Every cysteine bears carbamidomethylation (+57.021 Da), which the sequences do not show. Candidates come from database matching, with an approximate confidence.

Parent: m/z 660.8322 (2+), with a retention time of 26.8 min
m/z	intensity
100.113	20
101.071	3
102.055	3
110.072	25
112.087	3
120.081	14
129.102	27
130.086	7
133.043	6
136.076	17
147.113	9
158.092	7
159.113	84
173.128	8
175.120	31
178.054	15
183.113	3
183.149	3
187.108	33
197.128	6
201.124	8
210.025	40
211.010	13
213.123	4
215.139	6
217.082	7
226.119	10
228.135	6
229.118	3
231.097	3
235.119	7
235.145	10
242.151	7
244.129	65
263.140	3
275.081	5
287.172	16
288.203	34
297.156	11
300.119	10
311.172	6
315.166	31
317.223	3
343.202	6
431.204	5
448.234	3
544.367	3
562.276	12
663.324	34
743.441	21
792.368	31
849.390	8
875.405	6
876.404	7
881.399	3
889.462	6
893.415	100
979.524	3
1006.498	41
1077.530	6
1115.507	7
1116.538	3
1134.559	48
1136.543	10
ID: SVGAITETNCLR
Conf.: 99%
Chemical formula: C53H93N17O20S
Monoisotopic mass: 1319.6503 Da
Error: -0.4 ppm
Intensity explained: 67%
Source protein: WD repeat-containing protein 87 (WDR87, Q6ZQQ6)
Precursor neutral mass: 1319.650 Da
Stretches of unproven order: S1-V2
Ion assignments: 102.055 Imm-E, 112.087 Imm-R-NH3, 133.043 Imm-C(cam), 158.092 y1-NH3, 159.113 a2, 175.120 y1, 187.108 b2, 197.128 int(IT-H2O), 215.139 int(IT), 226.119 b3-H2O, 228.135 int(VGA), 231.097 int(TE), 242.151 int(GAI), 244.129 b3, 275.081 int(NC), 287.172 a4, 288.203 y2, 297.156 b4-H2O, 315.166 b4, 431.204 y3-NH3, 448.234 y3, 562.276 y4, 663.324 y5, 792.368 y6, 875.405 y7-H2O, 876.404 y7-H2O iso1, 893.415 y7, 1006.498 y8, 1077.530 y9, 1116.538 y10-H2O, 1134.559 y10

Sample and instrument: Sample origin: Homo sapiens. Sample conditions: material: ejaculated spermatozoa. Digestion was done with trypsin. Ion dissociation was performed by HCD.